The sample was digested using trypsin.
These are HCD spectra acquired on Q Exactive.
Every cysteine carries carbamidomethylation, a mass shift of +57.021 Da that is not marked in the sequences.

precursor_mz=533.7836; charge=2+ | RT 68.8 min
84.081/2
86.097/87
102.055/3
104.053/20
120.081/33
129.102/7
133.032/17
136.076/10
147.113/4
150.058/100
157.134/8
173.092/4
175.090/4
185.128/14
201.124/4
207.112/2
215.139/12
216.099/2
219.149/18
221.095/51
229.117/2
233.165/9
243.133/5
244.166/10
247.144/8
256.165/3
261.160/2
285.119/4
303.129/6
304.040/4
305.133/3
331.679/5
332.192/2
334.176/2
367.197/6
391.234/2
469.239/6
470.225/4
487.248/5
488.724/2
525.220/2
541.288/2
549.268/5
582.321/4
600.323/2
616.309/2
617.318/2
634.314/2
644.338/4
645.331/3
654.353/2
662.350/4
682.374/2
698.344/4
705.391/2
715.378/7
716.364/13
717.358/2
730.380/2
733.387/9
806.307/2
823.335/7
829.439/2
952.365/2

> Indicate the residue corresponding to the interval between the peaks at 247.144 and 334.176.
Delta = 87.032; match: serine (S) (residue mass 87.032).

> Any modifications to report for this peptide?
Negative.

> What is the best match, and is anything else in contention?
FVSNTLALAM [very strong, 99%]

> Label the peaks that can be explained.
- 86.097: imm. L/I
- 104.053: imm. M
- 120.081: imm. F
- 150.058: y(1)
- 157.134: internal-LA-CO
- 185.128: internal-LA
- 215.139: internal-TL
- 216.099: internal-NT
- 219.149: a(2)
- 221.095: y(2)
- 247.144: b(2)
- 256.165: internal-ALA
- 285.119: internal-SNT-H2O
- 303.129: internal-SNT
- 334.176: b(3)
- 549.268: b(5)
- 644.338: b(6)-H2O
- 662.350: b(6)
- 705.391: a(7)
- 715.378: b(7)-H2O
- 716.364: b(7)-NH3
- 733.387: b(7)
- 829.439: b(8)-NH3